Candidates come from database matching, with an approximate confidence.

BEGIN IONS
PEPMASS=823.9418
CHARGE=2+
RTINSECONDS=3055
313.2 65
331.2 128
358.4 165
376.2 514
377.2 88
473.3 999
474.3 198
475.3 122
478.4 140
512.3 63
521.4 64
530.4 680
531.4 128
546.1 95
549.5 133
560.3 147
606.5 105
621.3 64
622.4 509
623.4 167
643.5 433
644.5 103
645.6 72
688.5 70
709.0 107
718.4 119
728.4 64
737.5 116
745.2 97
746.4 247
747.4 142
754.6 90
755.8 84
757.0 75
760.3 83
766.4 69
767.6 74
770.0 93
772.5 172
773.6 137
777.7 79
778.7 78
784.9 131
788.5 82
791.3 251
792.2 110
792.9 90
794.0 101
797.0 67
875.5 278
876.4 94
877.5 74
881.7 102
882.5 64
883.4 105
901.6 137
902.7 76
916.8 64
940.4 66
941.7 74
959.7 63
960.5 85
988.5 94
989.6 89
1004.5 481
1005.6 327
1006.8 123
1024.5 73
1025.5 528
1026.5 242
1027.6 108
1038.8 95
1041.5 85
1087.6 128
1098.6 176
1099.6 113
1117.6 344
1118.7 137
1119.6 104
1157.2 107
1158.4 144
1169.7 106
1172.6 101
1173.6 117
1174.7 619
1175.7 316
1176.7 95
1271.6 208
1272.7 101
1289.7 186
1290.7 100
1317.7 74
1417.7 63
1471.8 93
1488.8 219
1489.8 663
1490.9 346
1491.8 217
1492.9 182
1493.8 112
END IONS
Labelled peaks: 473.3 [b2], 530.4 [y3], 1174.7 [y8], 376.2 [y1], 1004.5 [b6], 643.5 [y4], 1117.6 [b7], 1005.6 [b6+i], 1175.7 [y8+i], 875.5 [b5], 746.4 [b4], 1271.6 [b9], 474.3 [b2+i], 1289.7 [y9], 772.5 [y5], 358.4 [b1 or y1-18], 560.3 [b3], 747.4 [b4+i], 1118.7 [b7+i], 901.6 [y6], 1087.6 [y7], 531.4 [y3+i], 718.4 [a4], 644.5 [y4+i], 1272.7 [b9+i], 1290.7 [y9+i], 876.4 [b5+i], 377.2 [y1+i], 902.7 [y6+i], 728.4 [b4-18]
Candidate peptides:
1. [+229.1629]-QDSWEEIGPK[+229.1629] (99%)
Chemical formula: C68[13C]8H117N15[15N]2O23
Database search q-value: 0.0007
Neutral mass: 1645.869 Da
Residues whose order the peaks leave open: G8-P9

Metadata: This sample is of Pelagomonas calceolata origin. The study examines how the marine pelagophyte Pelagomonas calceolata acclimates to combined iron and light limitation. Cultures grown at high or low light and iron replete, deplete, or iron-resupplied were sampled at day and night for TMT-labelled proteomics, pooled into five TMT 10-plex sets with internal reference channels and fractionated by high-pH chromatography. Sample conditions: strain: CCMP1756; material: cells; medium: Aquil synthetic seawater; mixed conditions: iron replete, deplete and resupply at high and low light, day and night, plus pooled reference; fraction: 3. Protease used: trypsin. Fragmentation by CID; spectra measured on LTQ Orbitrap Velos. Fragments were measured at unit resolution, so match them within 0.5 m/z.